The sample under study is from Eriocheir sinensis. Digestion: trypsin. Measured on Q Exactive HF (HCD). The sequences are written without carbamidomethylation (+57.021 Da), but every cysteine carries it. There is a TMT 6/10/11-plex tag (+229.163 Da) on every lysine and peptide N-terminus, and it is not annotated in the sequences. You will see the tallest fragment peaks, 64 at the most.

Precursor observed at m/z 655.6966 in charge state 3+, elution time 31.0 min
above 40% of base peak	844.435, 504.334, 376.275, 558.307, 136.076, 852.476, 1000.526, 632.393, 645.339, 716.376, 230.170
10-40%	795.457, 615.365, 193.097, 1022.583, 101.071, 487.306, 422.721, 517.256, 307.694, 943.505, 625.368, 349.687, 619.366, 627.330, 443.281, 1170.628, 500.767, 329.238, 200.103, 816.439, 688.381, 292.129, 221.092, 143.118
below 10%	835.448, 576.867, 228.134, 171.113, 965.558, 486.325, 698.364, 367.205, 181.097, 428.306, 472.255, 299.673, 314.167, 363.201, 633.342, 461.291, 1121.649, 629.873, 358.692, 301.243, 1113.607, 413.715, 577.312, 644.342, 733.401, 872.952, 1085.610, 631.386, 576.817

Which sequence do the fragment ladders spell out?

The precursor m/z of 655.6966 at charge 3+ translates to a neutral mass of 1964.068 Da.

y series, C-terminal residue first, counted from water plus a proton (19.018):
y1 376.275: +357.257 = K(+229.16)
y2 504.334: +128.059 = Q
y3 632.393: +128.059 = Q
y4 795.457: +163.064 = Y
y5 852.476: +57.019 = G
y6 965.558: +113.082 = L/I
y7 1022.583: +57.025 = G
y8 1121.649: +99.066 = V
From the end of the y ladder to the whole peptide (MH+): 843.43 = an unread stretch

The b ladder begins at 1.007 (a proton) and is read from the N-terminus:
b1 329.238: +328.231 = V with the terminal +229.16
b2 443.281: +114.043 = N
b3 558.307: +115.026 = maybe D
b4 645.339: +87.032 = S
b5 716.376: +71.037 = A
b6 844.435: +128.059 = Q
b7 943.505: +99.070 = V
b8 1000.526: +57.021 = G
b9 1113.607: +113.081 = L/I
b10 1170.628: +57.021 = G

From these steps alone: VN<gap 115.026>SAQVGLGYQQK. I and L are not distinguished.

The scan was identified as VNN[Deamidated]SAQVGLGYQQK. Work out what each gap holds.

The gap of 115.026 is N[Deamidated], calculated 115.027.
Its calculated mass is 1964.073 Da, and the precursor gives 1964.068.

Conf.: 98%
What each peak is:
immonium Q 101.071
immonium Y 136.076
int. GL-CO 143.118
int. GL 171.113
int. GY-CO 193.097
int. AQ 200.103
int. GY 221.092
int. QV 228.134
tag ion 230.170
int. YQ 292.129
a1 301.243
b1 329.238
y1 376.275
b2 443.281
y2-H2O 486.325
y2-NH3 487.306
y2 504.334
b3 558.307
y3-NH3 615.365
b4-H2O 627.330
y3 632.393
b4 645.339
a5 688.381
b5-H2O 698.364
b5 716.376
y4 795.457
a6 816.439
y5-NH3 835.448
b6 844.435
y5 852.476
b7 943.505
y6 965.558
b8 1000.526
y7 1022.583
a9 1085.610
b9 1113.607
y8 1121.649
b10 1170.628